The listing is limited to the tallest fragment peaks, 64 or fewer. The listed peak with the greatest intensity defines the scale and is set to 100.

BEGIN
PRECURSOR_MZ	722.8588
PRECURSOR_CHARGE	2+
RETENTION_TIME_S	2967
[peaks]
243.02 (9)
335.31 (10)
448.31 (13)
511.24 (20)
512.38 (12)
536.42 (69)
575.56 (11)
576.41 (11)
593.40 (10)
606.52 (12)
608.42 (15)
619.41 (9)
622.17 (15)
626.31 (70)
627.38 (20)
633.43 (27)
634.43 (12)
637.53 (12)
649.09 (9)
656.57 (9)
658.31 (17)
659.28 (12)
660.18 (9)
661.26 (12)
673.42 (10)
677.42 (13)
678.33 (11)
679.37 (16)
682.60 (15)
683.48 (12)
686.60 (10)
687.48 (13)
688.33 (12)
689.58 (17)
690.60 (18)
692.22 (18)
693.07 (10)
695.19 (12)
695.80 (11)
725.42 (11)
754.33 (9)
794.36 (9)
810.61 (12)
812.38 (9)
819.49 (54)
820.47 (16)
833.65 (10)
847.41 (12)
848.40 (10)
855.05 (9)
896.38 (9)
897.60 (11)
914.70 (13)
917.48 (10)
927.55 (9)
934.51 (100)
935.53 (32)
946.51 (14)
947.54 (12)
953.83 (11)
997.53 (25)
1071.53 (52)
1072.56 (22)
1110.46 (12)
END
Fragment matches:
- y3, 335.31
- y4, 448.31
- y6, 576.41
- y7, 633.43
- y9, 819.49
- y10, 934.51
- y11, 1071.53
- y11++, 536.42
- b4, 511.24
- b5, 626.31
- b6, 725.42
- b7, 812.38
- b10, 997.53
- b11, 1110.46
- y10-NH3, 917.48
- b2-H2O, 243.02
- b7-H2O, 794.36
- b5 M+1, 627.38
- y7 M+1, 634.43
- y9 M+1, 820.47
- y10 M+1, 935.53
- y11 M+1, 1072.56
Match: (ac)-SMLHDVSGGALTSK 99%
Modifications: acetylation on the N-terminus; Molecular formula: C60H101N17O22S; Calculated monoisotopic mass: 1443.7028 Da; Error: +0.2 ppm; Matched intensity: 55%; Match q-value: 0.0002; From protein: Nuclear pore protein (TCDM_08273, V5BCK1); Species: Trypanosoma cruzi; Precursor neutral mass: 1443.703 Da; Residues the ladder does not order: S1-L3, G9-A10, T12-K14

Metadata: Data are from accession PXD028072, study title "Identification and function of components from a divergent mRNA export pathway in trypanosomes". This sample is of Trypanosoma cruzi Dm28c origin. Proteins were digested with trypsin. The data come from LTQ Orbitrap XL ETD. Expect fragment mass errors of up to 0.5 m/z.